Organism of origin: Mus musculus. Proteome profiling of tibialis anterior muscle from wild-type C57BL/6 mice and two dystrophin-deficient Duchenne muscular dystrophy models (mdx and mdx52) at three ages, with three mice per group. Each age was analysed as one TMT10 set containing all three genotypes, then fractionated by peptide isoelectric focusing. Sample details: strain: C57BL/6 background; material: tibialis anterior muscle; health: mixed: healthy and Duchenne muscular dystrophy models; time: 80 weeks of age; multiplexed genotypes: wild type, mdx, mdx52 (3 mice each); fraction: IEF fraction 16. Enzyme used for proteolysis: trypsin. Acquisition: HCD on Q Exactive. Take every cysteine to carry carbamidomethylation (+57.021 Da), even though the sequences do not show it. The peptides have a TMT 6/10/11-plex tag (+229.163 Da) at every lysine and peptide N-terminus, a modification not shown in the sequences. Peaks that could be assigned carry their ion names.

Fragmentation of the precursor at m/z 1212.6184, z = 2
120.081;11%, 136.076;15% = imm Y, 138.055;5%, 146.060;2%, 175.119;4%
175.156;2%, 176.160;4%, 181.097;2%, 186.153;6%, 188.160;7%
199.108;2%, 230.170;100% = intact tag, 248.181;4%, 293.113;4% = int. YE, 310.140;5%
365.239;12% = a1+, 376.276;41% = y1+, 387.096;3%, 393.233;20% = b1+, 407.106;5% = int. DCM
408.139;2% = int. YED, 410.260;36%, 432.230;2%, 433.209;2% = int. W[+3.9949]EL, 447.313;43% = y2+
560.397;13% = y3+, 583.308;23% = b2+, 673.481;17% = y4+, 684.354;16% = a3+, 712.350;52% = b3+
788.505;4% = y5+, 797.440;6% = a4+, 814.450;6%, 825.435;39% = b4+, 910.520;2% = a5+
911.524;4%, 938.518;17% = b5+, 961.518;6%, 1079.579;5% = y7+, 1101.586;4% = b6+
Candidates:
1. YW[+3.9949]ELIYEDCMDLIAK: fairly high
Mods: oxidation to kynurenine on W2
Calculated mass: 2423.2159 Da
Mass error: +2.6 ppm
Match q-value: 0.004
Protein match: Citrate synthase, mitochondrial (Cs, Q9CZU6)
Protein positions: 194-208
Organism: Mus musculus
Order taken from the database: E7-D8, C9-M10